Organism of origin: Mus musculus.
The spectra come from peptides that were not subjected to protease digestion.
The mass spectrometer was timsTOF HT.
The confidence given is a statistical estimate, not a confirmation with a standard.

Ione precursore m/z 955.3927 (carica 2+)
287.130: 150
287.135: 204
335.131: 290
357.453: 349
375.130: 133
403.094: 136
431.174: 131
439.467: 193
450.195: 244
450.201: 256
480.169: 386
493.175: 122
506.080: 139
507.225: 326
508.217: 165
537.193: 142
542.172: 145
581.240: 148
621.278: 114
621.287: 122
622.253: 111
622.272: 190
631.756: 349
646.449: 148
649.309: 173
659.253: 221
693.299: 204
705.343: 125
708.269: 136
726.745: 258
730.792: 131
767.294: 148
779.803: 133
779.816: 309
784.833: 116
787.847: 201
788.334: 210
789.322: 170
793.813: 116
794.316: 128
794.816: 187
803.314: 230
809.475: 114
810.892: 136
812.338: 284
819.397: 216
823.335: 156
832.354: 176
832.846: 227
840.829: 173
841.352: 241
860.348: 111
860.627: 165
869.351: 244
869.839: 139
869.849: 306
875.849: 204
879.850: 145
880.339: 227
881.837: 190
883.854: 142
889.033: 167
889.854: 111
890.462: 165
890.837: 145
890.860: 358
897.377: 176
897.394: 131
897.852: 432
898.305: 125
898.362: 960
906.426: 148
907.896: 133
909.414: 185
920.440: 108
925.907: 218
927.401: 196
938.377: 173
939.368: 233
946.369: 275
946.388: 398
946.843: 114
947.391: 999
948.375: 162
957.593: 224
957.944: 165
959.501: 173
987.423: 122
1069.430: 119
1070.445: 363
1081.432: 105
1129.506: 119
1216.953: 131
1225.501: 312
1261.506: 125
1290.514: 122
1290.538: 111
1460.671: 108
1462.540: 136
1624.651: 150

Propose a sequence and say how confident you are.
DGYGSGRGFGDGYNGYGGGP
Est. probability: 0.99

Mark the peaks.
mz,ion
287.135,y4
375.130,b4-H2O
450.195,y5
480.169,b5
507.225,y6
537.193,b6
693.299,b7
730.792,b15++
767.294,y8-NH3
787.847,y17++
803.314,b16-H2O++
812.338,b16++
840.829,b17++
841.352,y9
860.348,b18-H2O++
869.351,b18++
869.849,b18++ isotope
897.377,b9
897.852,b19++
938.377,y10-H2O
946.388,p-H2O++
1069.430,b11